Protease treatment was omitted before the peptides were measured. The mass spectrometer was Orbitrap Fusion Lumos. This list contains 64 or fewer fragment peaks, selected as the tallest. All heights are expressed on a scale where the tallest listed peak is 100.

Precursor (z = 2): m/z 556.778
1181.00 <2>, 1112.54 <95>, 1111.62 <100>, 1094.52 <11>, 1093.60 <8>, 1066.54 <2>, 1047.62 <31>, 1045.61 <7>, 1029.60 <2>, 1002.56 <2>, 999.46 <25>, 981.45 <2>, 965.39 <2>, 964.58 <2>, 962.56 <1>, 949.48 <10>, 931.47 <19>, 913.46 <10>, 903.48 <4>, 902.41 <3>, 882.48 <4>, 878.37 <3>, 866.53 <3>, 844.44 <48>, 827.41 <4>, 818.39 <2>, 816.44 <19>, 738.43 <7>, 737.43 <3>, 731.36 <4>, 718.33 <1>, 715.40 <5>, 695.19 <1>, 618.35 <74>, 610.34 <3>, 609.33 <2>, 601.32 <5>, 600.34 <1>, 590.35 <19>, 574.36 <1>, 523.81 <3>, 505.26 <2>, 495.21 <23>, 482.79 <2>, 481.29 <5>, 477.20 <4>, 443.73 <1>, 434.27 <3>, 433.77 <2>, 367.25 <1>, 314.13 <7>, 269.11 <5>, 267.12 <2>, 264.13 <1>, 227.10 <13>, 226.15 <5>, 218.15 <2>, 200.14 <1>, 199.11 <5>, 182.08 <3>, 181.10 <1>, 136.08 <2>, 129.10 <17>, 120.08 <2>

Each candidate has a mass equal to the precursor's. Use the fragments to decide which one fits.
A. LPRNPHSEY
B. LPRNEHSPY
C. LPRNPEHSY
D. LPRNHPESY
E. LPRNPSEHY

D
The b and y ion matches total 7 for A, 7 for B, 8 for C, 11 for D and 6 for E.

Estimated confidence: 0.99
Ion assignments: {"136.08": "Y immonium", "182.08": "y1", "269.11": "y2", "314.13": "internal PES", "367.25": "b3", "477.20": "y4-H2O", "481.29": "b4", "495.21": "y4", "505.26": "internal PRNH", "590.35": "a5", "600.34": "b5-H2O", "601.32": "b5-NH3", "618.35": "b5", "715.40": "b6", "731.36": "internal PRNHPE", "816.44": "a7", "827.41": "b7-NH3", "844.44": "b7", "902.41": "y7", "903.48": "a8", "913.46": "b8-H2O", "931.47": "b8", "981.45": "y8-H2O", "999.46": "y8", "1112.54": "parent"}